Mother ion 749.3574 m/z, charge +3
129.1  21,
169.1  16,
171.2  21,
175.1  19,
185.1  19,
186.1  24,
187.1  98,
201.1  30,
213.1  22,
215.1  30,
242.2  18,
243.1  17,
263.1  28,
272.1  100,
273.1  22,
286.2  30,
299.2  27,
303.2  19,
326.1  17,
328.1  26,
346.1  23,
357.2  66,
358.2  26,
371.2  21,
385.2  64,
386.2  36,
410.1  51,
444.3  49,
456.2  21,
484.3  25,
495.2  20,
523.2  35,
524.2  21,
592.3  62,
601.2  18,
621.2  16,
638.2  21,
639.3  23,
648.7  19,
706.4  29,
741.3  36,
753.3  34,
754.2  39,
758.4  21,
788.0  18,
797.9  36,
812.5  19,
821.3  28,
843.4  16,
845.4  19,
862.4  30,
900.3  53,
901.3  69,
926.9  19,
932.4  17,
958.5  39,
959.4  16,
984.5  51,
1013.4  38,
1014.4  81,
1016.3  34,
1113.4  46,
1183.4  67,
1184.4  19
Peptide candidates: {"M(ox)DM(ox)IELGQLPQHDFDLGVR": "near certain, 99%"}
PTMs: oxidation on M1 and oxidation on M3
Monoisotopic mass: 2245.0507 Da
Precursor error: -0.2 ppm
Intensity explained: 24%
From protein: Uncharacterized protein (SPN3US_0109, G5DEK2)
Taxon: Salmonella phage
Measured neutral mass: 2245.050 Da
Marked peaks: y10++ 592.3; b3 410.1; y4 444.3; y8 958.5; y14++ 797.9; y13++ 741.3; b4 523.2; y15++ 862.4; y6 706.4; b2 263.1; y7 821.3; a4 495.2; y1 175.1; b8-H2O 932.4; y8 13C 959.4

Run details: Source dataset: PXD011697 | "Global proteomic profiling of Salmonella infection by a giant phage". Source organism: Salmonella phage SPN3US. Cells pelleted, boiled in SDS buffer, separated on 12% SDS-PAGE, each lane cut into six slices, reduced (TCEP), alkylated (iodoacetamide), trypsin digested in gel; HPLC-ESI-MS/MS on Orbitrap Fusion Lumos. Recorded for this sample: material: cells; medium: M9CA medium with glucose. The proteins underwent trypsin digestion. Spectra were acquired on Orbitrap Fusion Lumos. MS2 resolution: low (0.5 m/z tolerance).